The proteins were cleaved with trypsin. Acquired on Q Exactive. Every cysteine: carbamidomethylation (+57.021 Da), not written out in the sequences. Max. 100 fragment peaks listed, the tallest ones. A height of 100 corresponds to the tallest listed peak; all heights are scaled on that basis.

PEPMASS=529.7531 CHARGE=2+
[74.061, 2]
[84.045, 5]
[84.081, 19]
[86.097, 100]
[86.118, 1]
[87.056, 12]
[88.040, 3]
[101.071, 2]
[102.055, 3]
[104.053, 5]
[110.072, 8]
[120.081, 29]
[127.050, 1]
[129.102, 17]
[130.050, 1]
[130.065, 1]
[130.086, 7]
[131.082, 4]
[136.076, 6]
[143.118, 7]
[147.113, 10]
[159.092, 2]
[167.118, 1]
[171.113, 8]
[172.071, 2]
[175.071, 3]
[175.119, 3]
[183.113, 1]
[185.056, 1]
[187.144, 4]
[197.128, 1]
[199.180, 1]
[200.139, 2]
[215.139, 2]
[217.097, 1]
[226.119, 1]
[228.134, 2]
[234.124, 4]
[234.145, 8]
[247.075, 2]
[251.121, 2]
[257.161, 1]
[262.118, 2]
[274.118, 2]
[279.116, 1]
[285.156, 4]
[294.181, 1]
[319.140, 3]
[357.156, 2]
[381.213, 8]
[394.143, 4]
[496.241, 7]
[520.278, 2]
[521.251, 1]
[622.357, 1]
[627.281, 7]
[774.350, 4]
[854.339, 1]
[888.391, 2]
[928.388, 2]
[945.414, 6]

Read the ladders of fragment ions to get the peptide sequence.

The uncharged mass of the precursor at m/z 529.7531 (2+) is 1057.492 Da.

We read the y series from the C-terminus, starting from water plus a proton (19.018):
y1 147.113: +128.095 = K
y2 234.145: +87.032 = S
y3 381.213: +147.068 = F
y4 496.241: +115.028 = D
y5 627.281: +131.040 = M
y6 774.350: +147.069 = F
y7 888.391: +114.041 = N
y8 945.414: +57.023 = G
The whole peptide (MH+) lies 113.08 above the last y ion, matching L/I

We read the b series from the N-terminus, starting from a proton (1.007):
b2 171.113: +170.106 = a mass that would fit A + V, or G + L/I
b3 285.156: +114.043 = N

The matched peptide reads LGNFMDFSK and has a calculated mass of 1057.490 Da. The mass differences alone cannot distinguish L from I.

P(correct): 99%
Assigned peaks: 147.113: y1+, 234.145: y2+, 381.213: y3+, 496.241: y4+, 627.281: y5+, 774.350: y6+, 888.391: y7+, 945.414: y8+, 171.113: b2+, 285.156: b3+, 129.102: y1-H2O+, 130.086: y1-NH3+, 928.388: y8-NH3+, 143.118: a2+, 257.161: a3+, 172.071: int(GN), 234.124: int(NF-CO), 247.075: int(MD), 251.121: int(FM-CO), 262.118: int(NF), 279.116: int(FM), 319.140: int(GNF), 394.143: int(FMD), 84.081: Imm-K-NH3, 86.097: Imm-L/I, 87.056: Imm-N, 88.040: Imm-D, 104.053: Imm-M, 120.081: Imm-F